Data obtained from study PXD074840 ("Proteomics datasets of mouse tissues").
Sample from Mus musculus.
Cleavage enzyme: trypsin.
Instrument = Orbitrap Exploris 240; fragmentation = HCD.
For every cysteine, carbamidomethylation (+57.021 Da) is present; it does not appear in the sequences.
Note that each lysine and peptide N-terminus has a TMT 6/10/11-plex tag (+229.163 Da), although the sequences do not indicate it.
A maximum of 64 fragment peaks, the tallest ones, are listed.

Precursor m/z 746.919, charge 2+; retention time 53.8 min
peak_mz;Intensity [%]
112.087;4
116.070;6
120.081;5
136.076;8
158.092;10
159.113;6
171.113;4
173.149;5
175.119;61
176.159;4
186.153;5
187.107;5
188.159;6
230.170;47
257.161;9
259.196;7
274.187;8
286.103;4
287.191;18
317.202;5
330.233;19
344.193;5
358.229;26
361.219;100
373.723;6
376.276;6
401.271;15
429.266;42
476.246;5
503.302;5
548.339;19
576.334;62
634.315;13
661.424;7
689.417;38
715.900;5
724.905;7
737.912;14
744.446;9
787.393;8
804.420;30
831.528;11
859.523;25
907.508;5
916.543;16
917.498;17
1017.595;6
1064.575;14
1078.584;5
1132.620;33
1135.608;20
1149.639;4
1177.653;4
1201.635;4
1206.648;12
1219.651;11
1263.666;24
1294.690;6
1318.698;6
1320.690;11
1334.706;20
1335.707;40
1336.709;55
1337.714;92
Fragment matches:
| m/z | ion |
|---|---|
| 175.12 | y1 +R |
| 274.19 | y2 +V |
| 361.22 | y3 +S |
| 476.25 | y4 +D |
| 634.32 | y6 +GT |
| 804.42 | y8 +GL |
| 917.50 | y9 +L |
| 1064.58 | y10 +F |
| 1135.61 | y11 +A |
| 1206.65 | y12 +A |
| 287.19 | b1 +G |
| 358.23 | b2 +A |
| 429.27 | b3 +A |
| 576.33 | b4 +F |
| 689.42 | b5 +L |
| 859.52 | b7 +GL |
| 916.54 | b8 +G |
| 1017.60 | b9 +T |
| 1132.62 | b10 +D |
| 1219.65 | b11 +S |
| 158.09 | y1-NH3 |
| 257.16 | y2-NH3 |
| 344.19 | y3-NH3 |
| 787.39 | y8-NH3 |
| 1201.64 | b11-H2O |
| 259.20 | a1 |
| 330.23 | a2 |
| 401.27 | a3 |
| 548.34 | a4 |
| 661.42 | a5 |
| 831.53 | a7 |
| 737.91 | prec-H2O^2 |
| 159.11 | internal-SV-CO |
| 171.11 | internal-LG |
| 187.11 | internal-SV |
| 112.09 | immonium R-NH3 |
| 120.08 | immonium F |
| 230.17 | intact tag |
Putative peptide: GAAFLGLGTDSVR, probability 99%
PTMs: only the fixed ones
Molecular formula: C63[13C]4H110N17[15N]O20
Species: Mus musculus
Observed mass: 1491.823 Da
Order not shown by the fragments: G6-L7